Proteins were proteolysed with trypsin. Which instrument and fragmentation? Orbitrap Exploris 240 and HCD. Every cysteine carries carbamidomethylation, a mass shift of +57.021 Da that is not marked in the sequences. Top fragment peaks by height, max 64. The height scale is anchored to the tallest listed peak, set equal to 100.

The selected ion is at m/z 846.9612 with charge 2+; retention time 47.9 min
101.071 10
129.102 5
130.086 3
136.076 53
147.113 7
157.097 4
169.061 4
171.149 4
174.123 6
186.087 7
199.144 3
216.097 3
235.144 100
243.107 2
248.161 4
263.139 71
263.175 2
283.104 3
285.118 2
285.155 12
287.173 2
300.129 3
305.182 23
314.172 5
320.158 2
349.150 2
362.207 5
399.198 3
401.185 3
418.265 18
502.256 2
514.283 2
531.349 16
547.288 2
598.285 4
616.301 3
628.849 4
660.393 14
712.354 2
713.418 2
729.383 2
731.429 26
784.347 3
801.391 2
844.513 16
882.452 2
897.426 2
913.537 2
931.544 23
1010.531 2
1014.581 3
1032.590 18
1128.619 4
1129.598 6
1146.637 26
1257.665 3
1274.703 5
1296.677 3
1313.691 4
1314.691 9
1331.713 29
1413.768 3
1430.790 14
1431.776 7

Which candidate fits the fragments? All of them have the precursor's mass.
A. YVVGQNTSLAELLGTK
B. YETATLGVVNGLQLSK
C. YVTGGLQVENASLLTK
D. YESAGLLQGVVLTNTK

Choose A, YVVGQNTSLAELLGTK. b and y ions that find a matching peak: 17 for A, 2 for B, 4 for C and 4 for D.

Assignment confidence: 0.99
Peak assignments: 235.144 = a2, 263.139 = b2, 136.076 = imm(Y), 1331.713 = y13, 731.429 = y7, 1146.637 = y11, 305.182 = y3, 931.544 = y9, 1032.590 = y10, 418.265 = y4, 844.513 = y8, 531.349 = y5, 660.393 = y6, 1430.790 = y14, 285.155 = VGQ internal, 101.071 = imm(Q), 1314.691 = y13-NH3, 186.087 = GQ internal, 147.113 = y1, 1129.598 = y11-NH3, 129.102 = y1-H2O, 362.207 = b3, 314.172 = LAE internal, 1274.703 = y12, 171.149 = VV-CO internal, 157.097 = VG internal, 248.161 = y2, 1128.619 = y11-H2O, 628.849 = y12-H2O^2+, 300.129 = GQN internal, 216.097 = NT internal, 399.198 = VGQN internal, 1014.581 = y10-H2O, 1413.768 = y14-NH3, 130.086 = y1-NH3, 199.144 = VV internal, 287.173 = y3-H2O, 243.107 = QN internal, 913.537 = y9-H2O, 713.418 = y7-H2O, 547.288 = b5